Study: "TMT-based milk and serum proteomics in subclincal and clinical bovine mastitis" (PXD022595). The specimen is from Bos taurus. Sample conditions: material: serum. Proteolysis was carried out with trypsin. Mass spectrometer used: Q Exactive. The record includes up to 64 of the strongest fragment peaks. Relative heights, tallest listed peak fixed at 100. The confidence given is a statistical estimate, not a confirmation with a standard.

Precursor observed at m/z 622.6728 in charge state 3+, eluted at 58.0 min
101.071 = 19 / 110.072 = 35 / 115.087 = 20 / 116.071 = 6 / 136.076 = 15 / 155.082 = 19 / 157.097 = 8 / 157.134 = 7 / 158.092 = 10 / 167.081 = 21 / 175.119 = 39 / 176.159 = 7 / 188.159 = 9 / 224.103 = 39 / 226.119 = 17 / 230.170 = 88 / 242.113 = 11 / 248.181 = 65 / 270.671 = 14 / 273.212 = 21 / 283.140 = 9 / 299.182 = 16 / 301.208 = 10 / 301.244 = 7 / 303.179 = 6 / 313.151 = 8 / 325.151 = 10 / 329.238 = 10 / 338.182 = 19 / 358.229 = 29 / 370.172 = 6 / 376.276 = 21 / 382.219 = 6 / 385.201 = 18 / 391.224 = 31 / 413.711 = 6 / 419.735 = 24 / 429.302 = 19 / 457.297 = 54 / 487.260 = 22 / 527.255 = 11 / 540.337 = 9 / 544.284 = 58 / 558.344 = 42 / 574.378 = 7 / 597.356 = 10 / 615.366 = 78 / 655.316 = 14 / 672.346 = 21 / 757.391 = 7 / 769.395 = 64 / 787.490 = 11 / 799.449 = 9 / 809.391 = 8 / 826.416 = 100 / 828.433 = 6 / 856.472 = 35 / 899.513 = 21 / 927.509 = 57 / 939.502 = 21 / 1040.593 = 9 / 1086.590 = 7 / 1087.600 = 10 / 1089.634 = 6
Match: [TMT6plex]-AGVTGPSGAIGPQGPSGAR, 99%
Formula: C76[13C]4H133N24[15N]O26
Calculated mass: 1864.9958 Da
Error: +0.4 ppm
Cleavages seen: 15 of 18
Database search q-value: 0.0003
Protein: Conglutinin (CGN1, P23805)
Location: 174-192
Protein's organism: Bos taurus
Order not shown by the fragments: P6-S7, P15-S16, G17-A18
Marked peaks:
* 101.071 = immonium Q
* 155.082 = int. GP
* 157.097 = int. GV
* 158.092 = y1-NH3+
* 175.119 = y1+
* 224.103 = int. GPS-H2O
* 226.119 = int. PQ
* 230.170 = whole tag
* 242.113 = int. GPS
* 273.212 = a1+
* 283.140 = int. GPQ
* 301.208 = b1+
* 303.179 = y3+
* 313.151 = int. PSGA
* 358.229 = b2+
* 370.172 = int. QGPS
* 385.201 = y8++
* 413.711 = y9++
* 429.302 = a3+
* 457.297 = b3+
* 487.260 = y5+
* 527.255 = y6-NH3+
* 540.337 = b4-H2O+
* 544.284 = y6+
* 558.344 = b4+
* 597.356 = b5-H2O+
* 615.366 = b5+
* 655.316 = y7-NH3+
* 672.346 = y7+
* 769.395 = y8+
* 799.449 = b7+
* 809.391 = y9-NH3+
* 826.416 = y9+
* 856.472 = b8+
* 899.513 = a9+
* 927.509 = b9+
* 939.502 = y10+
* 1040.593 = b10+